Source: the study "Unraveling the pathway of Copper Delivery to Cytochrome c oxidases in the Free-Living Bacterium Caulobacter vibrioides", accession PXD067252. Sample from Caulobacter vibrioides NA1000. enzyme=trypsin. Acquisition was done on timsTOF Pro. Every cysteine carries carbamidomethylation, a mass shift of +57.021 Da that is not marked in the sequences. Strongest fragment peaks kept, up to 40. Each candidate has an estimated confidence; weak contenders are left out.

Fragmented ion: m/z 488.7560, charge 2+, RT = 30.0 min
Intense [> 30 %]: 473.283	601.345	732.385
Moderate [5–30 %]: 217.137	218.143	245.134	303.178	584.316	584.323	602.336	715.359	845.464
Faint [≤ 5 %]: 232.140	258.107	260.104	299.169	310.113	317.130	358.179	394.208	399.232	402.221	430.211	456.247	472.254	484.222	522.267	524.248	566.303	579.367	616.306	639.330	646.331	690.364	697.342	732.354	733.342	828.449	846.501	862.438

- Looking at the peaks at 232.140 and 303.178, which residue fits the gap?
  The residue matching the gap of 71.038 is alanine (A), residue mass 71.037.

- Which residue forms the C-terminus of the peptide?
  The residue is arginine (R).

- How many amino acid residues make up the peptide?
  The peptide is 9 residues long.

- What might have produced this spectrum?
  MIMQGLAGR (confidence 99%)

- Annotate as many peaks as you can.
    732.385 y7
  601.345 y6
  473.283 y5
  845.464 y8
  217.137 a2
  584.316 y6-NH3
  715.359 y7-NH3
  303.178 y3
  245.134 b2
  430.211 int(IMQG)
  260.104 int(MQ)
  399.232 y4-NH3
  828.449 y8-NH3
  317.130 int(MQG)
  299.169 int(QGL)
  358.179 y7-NH3 2+
  232.140 y2

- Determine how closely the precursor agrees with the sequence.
  That is an error of -2.0 ppm, since the calculated m/z is 488.7570.

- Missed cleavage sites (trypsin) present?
  No.

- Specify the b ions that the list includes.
  b2.

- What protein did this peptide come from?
  Protein FlaF (flaF, P21295), residues 90 to 98.